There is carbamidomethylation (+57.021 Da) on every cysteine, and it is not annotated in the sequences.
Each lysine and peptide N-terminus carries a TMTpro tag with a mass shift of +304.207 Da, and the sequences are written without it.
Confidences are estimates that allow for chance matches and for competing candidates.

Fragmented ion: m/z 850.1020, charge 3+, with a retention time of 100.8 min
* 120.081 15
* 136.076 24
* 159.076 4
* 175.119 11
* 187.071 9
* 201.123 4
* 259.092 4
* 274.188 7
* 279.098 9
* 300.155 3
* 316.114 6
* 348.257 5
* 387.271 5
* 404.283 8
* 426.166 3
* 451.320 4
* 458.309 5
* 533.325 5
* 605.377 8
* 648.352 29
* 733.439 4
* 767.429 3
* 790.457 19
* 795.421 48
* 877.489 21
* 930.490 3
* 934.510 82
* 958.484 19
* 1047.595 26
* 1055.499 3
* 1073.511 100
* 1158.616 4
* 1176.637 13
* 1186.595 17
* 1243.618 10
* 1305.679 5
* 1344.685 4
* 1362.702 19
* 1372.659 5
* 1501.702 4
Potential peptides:
  VEDFYDIGEELGSGQFAIVR, probability 99%
Modifications: only the fixed ones
Elemental formula: C109[13C]7H175N25[15N]2O37
Calculated mass: 2547.2818 Da
Bond coverage: 19 of 19
Protein: non-specific serine/threonine protein kinase (Dapk2, A0A8I6GD46)
Position in protein: 19-38
Organism: Rattus norvegicus
Measured neutral mass: 2547.284 Da
Peak assignments:
  175.119 y(1)
  274.188 y(2)
  387.271 y(3)
  458.309 y(4)
  605.377 y(5)
  733.439 y(6)
  790.457 y(7)
  877.489 y(8)
  934.510 y(9)
  1047.595 y(10)
  1176.637 y(11)
  1305.679 y(12)
  1362.702 y(13)
  404.283 b(1)
  533.325 b(2)
  648.352 b(3)
  795.421 b(4)
  958.484 b(5)
  1073.511 b(6)
  1186.595 b(7)
  1243.618 b(8)
  1372.659 b(9)
  1501.702 b(10)
  1344.685 y(13)-H2O
  1055.499 b(6)-H2O
  767.429 a(4)
  930.490 a(5)
  159.076 internal-GE-CO
  187.071 internal-GE
  259.092 internal-EE
  279.098 internal-YD
  300.155 internal-IGE
  316.114 internal-GEE
  426.166 internal-DFY
  120.081 imm(F)
  136.076 imm(Y)

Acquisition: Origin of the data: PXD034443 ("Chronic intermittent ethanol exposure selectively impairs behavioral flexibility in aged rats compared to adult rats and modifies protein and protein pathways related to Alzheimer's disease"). The sample is from Rattus norvegicus. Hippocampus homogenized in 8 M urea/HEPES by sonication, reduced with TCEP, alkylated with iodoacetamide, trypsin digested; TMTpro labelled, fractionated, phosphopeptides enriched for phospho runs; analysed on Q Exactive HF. The sample: material: hippocampus; time: young adult (8 weeks old at start); tmt mix: ethanol gavage and water gavage rats; fraction: 19. Protease for the digest: trypsin. The data come from Q Exactive HF.